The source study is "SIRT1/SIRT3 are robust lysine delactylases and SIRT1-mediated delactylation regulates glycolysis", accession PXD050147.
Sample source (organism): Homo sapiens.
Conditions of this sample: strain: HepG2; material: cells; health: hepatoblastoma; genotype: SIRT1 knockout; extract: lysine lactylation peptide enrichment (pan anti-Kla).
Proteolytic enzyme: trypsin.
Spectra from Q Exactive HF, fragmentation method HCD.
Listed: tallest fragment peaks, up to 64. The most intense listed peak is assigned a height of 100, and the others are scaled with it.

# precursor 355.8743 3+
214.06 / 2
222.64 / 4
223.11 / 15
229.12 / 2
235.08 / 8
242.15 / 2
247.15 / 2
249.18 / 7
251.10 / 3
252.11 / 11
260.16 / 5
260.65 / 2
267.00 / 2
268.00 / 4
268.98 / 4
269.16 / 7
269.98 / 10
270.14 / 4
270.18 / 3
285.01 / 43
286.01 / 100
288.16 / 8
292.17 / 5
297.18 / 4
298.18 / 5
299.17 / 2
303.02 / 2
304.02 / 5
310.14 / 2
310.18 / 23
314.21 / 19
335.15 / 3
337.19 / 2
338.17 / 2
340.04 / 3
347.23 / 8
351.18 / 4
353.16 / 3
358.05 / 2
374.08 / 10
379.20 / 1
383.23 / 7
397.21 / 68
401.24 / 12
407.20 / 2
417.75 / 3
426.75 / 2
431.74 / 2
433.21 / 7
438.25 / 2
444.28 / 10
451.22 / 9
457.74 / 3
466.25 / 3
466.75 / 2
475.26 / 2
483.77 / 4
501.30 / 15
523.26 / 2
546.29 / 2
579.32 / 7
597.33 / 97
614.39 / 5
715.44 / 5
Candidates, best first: {"VNHTLGPK[+72.0211]K": "speculative, 35%"}
Fragment ions:
214.06 / 2 [?]
222.64 / 4 [y3 2+]
223.11 / 15 [?]
229.12 / 2 [?]
235.08 / 8 [?]
242.15 / 2 [?]
247.15 / 2 [?]
249.18 / 7 [?]
251.10 / 3 [?]
252.11 / 11 [?]
260.16 / 5 [?]
260.65 / 2 [?]
267.00 / 2 [?]
268.00 / 4 [?]
268.98 / 4 [?]
269.16 / 7 [?]
269.98 / 10 [?]
270.14 / 4 [?]
270.18 / 3 [?]
285.01 / 43 [?]
286.01 / 100 [?]
288.16 / 8 [?]
292.17 / 5 [?]
297.18 / 4 [?]
298.18 / 5 [?]
299.17 / 2 [?]
303.02 / 2 [?]
304.02 / 5 [?]
310.14 / 2 [?]
310.18 / 23 [?]
314.21 / 19 [?]
335.15 / 3 [?]
337.19 / 2 [?]
338.17 / 2 [?]
340.04 / 3 [?]
347.23 / 8 [y2]
351.18 / 4 [b3]
353.16 / 3 [?]
358.05 / 2 [?]
374.08 / 10 [?]
379.20 / 1 [?]
383.23 / 7 [?]
397.21 / 68 [?]
401.24 / 12 [?]
407.20 / 2 [?]
417.75 / 3 [y7-H2O 2+]
426.75 / 2 [y7 2+]
431.74 / 2 [?]
433.21 / 7 [?]
438.25 / 2 [?]
444.28 / 10 [y3]
451.22 / 9 [?]
457.74 / 3 [?]
466.25 / 3 [?]
466.75 / 2 [?]
475.26 / 2 [y8-NH3 2+]
483.77 / 4 [y8 2+]
501.30 / 15 [y4]
523.26 / 2 [?]
546.29 / 2 [?]
579.32 / 7 [?]
597.33 / 97 [?]
614.39 / 5 [y5]
715.44 / 5 [y6]